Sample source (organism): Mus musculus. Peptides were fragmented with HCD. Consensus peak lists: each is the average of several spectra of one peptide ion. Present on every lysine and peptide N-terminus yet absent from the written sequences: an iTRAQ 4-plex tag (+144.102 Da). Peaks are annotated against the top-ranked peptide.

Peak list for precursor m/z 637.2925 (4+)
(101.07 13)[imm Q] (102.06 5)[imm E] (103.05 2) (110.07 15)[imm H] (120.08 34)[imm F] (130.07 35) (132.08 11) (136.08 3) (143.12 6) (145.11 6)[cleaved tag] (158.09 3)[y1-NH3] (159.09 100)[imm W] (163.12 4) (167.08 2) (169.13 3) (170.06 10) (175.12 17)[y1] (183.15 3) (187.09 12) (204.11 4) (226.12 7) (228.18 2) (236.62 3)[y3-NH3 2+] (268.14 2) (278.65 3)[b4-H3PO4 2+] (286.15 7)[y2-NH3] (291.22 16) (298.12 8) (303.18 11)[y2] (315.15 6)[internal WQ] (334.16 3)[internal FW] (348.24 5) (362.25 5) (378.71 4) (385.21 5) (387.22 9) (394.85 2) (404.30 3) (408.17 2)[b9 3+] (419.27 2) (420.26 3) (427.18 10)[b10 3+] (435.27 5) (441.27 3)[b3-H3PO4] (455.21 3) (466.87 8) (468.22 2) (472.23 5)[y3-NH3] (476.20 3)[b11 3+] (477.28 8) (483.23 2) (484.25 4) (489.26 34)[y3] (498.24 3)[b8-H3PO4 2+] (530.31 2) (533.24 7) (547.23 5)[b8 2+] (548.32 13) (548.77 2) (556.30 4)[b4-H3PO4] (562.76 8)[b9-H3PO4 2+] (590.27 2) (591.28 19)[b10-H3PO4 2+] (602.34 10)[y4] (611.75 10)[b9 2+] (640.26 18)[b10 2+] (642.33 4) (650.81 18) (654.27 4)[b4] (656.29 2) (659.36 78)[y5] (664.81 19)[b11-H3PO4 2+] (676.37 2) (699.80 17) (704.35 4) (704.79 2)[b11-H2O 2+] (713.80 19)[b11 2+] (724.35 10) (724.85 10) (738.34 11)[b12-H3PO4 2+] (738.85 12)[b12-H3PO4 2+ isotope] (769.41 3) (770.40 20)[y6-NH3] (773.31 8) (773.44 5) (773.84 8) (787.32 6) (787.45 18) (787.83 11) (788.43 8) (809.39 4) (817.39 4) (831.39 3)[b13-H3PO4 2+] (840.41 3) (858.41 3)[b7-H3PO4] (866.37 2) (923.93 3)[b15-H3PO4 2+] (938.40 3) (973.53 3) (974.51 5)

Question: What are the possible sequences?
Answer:
1) RAS(+79.97)DSNTHEGFFWQGLWQR: good
2) RASDS(+79.97)NTHEGFFWQGLWQR: speculative

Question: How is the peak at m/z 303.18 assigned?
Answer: m/z 303.18 is labelled y2, which refers to the last 2 residues (QR), charge 1+.

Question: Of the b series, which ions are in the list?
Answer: b4, b8, b9, b10 and b11.

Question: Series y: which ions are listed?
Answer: y1, y2, y3, y4 and y5.